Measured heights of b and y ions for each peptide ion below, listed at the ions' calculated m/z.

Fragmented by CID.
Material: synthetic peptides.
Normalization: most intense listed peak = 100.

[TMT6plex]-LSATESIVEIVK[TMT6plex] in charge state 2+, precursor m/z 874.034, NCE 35
343.254 23 b1
376.276 90 y1
430.286 22 b2
475.344 61 y2
501.323 29 b3
588.428 65 y3
602.371 29 b4
623.876 1 y9(2+)
659.395 1 y10(2+)
702.911 1 y11(2+)
717.471 61 y4
731.414 81 b5
816.539 100 y5
818.446 59 b6
929.623 23 y6
931.530 61 b7
1016.655 74 y7
1030.598 61 b8
1145.698 33 y8
1159.641 86 b9
1246.746 44 y9
1272.725 61 b10
1317.783 26 y10
1371.793 63 b11
1404.815 85 y11

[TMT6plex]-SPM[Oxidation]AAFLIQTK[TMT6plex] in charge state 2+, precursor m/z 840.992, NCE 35
317.202 68 b1
376.276 49 y1
414.255 13 b2
416.279 1 y5(2+)
477.323 58 y2
489.813 4 y6(2+)
525.331 1 y7(2+)
560.850 2 y8(2+)
561.290 30 b3
605.382 100 y3
632.328 15 b4
634.368 5 y9(2+)
703.365 33 b5
718.466 80 y4
831.550 84 y5
850.433 21 b6
963.517 37 b7
978.619 62 y6
1049.656 29 y7
1076.601 41 b8
1120.693 19 y8
1204.660 24 b9
1267.728 3 y9
1305.707 13 b10
1364.781 66 y10

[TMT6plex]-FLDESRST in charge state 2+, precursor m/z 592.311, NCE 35
207.098 1 y2
377.239 13 b1
450.231 65 y4
489.266 45 b6(2+)
490.323 16 b2
532.782 22 b7(2+)
579.273 57 y5
605.350 100 b3
694.300 6 y6
734.392 66 b4
807.384 11 y7
821.424 7 b5

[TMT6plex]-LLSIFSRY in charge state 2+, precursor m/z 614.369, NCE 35
182.081 1 y1
338.182 2 y2
343.254 38 b1
425.214 4 y3
456.338 27 b2
523.832 100 b7(2+)
543.370 30 b3
572.283 12 y4
656.454 48 b4
685.367 10 y5
772.399 38 y6
803.523 44 b5
885.483 58 y7
890.555 20 b6

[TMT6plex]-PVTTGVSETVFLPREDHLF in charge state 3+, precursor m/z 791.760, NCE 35
279.170 3 y2
330.653 1 y5(2+)
408.704 1 y6(2+)
416.229 4 y3
426.291 7 b2
457.230 8 y7(2+)
513.772 4 y8(2+)
527.339 8 b3
531.256 6 y4
587.306 17 y9(2+)
628.387 12 b4
636.840 10 y10(2+)
660.299 68 y5
685.408 32 b5
687.364 19 y11(2+)
751.886 11 y12(2+)
784.477 14 b6
816.400 4 y6
844.936 1 y14(2+)
857.490 7 b14(2+)
871.509 18 b7
873.446 4 y15(2+)
913.453 69 y7
922.012 14 b15(2+)
923.970 3 y16(2+)
974.494 8 y17(2+)
979.525 100 b16(2+)
1000.551 19 b8
1024.028 6 y18(2+)
1026.537 32 y8
1048.055 92 b17(2+)
1101.599 15 b9
1104.597 7 b18(2+)
1173.605 39 y9
1200.667 7 b10
1272.674 6 y10
1347.736 4 b11
1373.721 3 y11
1460.820 1 b12

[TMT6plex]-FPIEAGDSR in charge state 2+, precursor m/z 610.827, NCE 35
262.151 49 y2
377.239 19 b1
474.291 1 b2
505.237 14 y5
587.375 5 b3
634.279 1 y6
716.418 19 b4
787.455 4 b5
844.416 48 y8
959.504 100 b7
1046.536 3 b8

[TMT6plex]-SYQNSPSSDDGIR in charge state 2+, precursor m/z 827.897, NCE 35
288.203 1 y2
317.202 10 b1
345.224 100 y3
460.251 48 y4
480.266 12 b2
575.278 3 y5
608.324 23 b3
662.310 3 y6
722.367 29 b4
749.342 4 y7
809.399 37 b5
846.395 24 y8
906.452 1 b6
933.427 16 y9
993.484 7 b7
1047.470 16 y10
1080.516 5 b8
1175.529 7 y11
1195.543 67 b9
1310.570 97 b10
1338.592 11 y12
1367.591 7 b11
1480.675 11 b12

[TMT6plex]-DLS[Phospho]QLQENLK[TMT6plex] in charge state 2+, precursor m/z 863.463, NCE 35
345.197 73 b1
376.276 76 y1
430.756 12 y5(2+)
458.281 46 b2
487.298 3 y6(2+)
489.360 36 y2
603.403 93 y3
625.280 2 b3
691.368 12 y9(2+)
732.445 81 y4
753.338 2 b4
866.422 2 b5
973.588 59 y6
994.481 36 b6
1101.646 100 y7
1123.523 39 b7
1237.566 17 b8
1268.645 19 y8
1350.650 34 b9
1381.729 27 y9

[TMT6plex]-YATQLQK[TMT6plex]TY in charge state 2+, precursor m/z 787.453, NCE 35
393.234 29 b1
464.271 24 b2
565.318 16 b3
640.387 31 y3
646.392 100 b7(2+)
693.377 27 b4
696.916 64 b8(2+)
768.445 30 y4
806.461 22 b5
881.529 26 y5
934.520 21 b6
1009.588 18 y6
1110.636 35 y7
1181.673 42 y8